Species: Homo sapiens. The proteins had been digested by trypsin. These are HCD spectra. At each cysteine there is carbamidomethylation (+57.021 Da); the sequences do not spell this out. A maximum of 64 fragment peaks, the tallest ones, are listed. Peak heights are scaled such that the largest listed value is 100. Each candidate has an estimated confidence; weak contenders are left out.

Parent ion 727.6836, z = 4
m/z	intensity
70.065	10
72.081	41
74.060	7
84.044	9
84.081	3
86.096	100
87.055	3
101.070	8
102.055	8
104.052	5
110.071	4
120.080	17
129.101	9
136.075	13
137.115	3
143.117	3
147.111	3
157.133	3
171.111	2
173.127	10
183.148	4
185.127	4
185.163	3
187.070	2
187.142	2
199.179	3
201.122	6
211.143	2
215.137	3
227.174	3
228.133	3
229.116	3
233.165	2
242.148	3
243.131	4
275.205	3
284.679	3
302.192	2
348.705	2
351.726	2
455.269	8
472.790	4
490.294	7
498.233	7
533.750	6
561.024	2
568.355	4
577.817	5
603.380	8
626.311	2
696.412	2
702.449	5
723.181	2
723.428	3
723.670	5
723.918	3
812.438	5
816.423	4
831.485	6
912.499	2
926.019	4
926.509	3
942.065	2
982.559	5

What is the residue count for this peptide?
A total of 26 residues.

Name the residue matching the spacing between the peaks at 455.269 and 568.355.
That is a gap of 113.086, so it matches leucine or isoleucine (L/I) (residue mass 113.084).

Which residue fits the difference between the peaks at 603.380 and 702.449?
A difference of 99.069 is observed; it matches valine (V), residue mass 99.068.

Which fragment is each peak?
86.096 [imm. L/I] | 72.081 [imm. V] | 173.127 [LS-CO internal] | 129.101 [y1-H2O] | 84.044 [imm. E-H2O] | 102.055 [imm. E] | 455.269 [b4] | 603.380 [y5] | 101.070 [imm. Q] | 74.060 [y1^2] | 490.294 [y4] | 201.122 [LS internal] | 831.485 [y7] | 702.449 [y6] | 982.559 [b18^2] | 568.355 [b5] | 926.019 [b17^2] | 185.127 [IA internal] | 243.131 [LE internal] | 472.790 [y8^2] | 147.111 [y1] | 157.133 [IA-CO internal] | 84.081 [imm. K-NH3] | 242.148 [LQ internal] | 199.179 [LI-CO internal] | 284.679 [b5^2] | 215.137 [LE-CO internal] | 227.174 [LI internal] | 275.205 [y2] | 228.133 [NL internal] | 143.117 [GL-CO internal] | 723.428 [precursor-NH3^4] | 229.116 [DL internal] | 87.055 [imm. N] | 561.024 [y15^3] | 171.111 [GL internal] | 351.726 [y6^2] | 696.412 [b6] | 302.192 [y5^2] | 942.065 [y17^2] | 348.705 [b6^2] | 723.181 [precursor-H2O^4]

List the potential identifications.
1. RIANLQTDLSDGLRLIALLEVLSQKK 99%

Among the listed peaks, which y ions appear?
y1, y2, y4, y5, y6, y7, y8, y15 and y17.

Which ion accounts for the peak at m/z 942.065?
The peak at m/z 942.065 is assigned to y17^2, which represents the last 17 residues (SDGLRLIALLEVLSQKK), charge 2+.

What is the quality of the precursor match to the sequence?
+4.7 ppm, based on a calculated m/z of 727.6802.